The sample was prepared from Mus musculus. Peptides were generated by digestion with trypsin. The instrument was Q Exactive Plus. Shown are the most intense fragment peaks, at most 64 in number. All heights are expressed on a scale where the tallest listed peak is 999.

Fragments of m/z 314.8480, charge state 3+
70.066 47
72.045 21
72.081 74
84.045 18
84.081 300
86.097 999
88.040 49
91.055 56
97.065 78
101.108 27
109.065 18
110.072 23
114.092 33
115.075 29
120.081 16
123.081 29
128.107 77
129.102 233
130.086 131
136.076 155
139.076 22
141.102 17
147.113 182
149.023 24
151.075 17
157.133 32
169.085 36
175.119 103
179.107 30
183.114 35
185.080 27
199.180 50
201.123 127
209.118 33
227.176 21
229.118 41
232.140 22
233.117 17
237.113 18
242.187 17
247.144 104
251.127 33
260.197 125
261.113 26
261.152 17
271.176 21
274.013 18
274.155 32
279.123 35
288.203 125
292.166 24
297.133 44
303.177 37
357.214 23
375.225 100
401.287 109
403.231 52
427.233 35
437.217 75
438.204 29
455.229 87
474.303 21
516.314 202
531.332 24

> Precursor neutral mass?
M = (m/z − 1.00728) × 3 = 941.522 Da.

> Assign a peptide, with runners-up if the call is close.
  KYYLDLK (high)

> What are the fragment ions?
84.081 [immonium K-NH3]; 86.097 [immonium L/I]; 88.040 [immonium D]; 101.108 [a1]; 129.102 [y1-H2O]; 130.086 [y1-NH3]; 136.076 [immonium Y]; 147.113 [y1]; 201.123 [internal LD-CO]; 229.118 [internal LD]; 242.187 [y2-H2O]; 260.197 [y2]; 274.155 [b2-H2O]; 292.166 [b2]; 357.214 [y3-H2O]; 375.225 [y3]; 427.233 [a3]; 437.217 [b3-H2O]; 438.204 [b3-NH3]; 455.229 [b3]

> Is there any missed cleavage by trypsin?
1: after K1.

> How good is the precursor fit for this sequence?
Using the theoretical m/z of 314.8480, one obtains an error of -0.1 ppm.

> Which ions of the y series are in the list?
y1, y2 and y3.